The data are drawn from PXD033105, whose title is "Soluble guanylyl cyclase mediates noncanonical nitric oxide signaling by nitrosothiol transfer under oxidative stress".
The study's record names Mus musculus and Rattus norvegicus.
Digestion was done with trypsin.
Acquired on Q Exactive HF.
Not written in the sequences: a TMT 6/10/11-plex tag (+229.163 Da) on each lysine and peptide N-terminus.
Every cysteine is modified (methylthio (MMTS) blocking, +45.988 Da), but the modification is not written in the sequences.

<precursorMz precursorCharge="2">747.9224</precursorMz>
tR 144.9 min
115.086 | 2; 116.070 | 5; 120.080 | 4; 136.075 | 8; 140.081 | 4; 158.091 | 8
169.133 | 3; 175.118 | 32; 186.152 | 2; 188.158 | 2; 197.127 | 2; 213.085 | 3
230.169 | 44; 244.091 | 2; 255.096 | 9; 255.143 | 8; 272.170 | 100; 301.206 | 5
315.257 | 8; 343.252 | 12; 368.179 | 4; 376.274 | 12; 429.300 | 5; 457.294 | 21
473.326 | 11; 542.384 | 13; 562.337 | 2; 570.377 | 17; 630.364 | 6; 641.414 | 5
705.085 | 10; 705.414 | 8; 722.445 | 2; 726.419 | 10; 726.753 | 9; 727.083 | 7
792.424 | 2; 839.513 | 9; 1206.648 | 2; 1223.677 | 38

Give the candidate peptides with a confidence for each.
LNLAPEVGAEPR
Estimated probability: 99%

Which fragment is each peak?
175.118 [y1], 272.170 [y2], 343.252 [b1], 457.294 [b2], 570.377 [b3], 641.414 [b4], 1223.677 [b10], 158.091 [y1-NH3], 255.143 [y2-NH3], 1206.648 [b10-NH3], 315.257 [a1], 429.300 [a2], 542.384 [a3], 230.169 [cleaved tag]

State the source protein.
Isoform 2 of Long-chain fatty acid transport protein 3 (Slc27a3, O88561-2, Mus musculus), residues 513 to 524.

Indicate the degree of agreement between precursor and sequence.
The theoretical value, m/z 747.9275, yields a relative error of -6.8 ppm.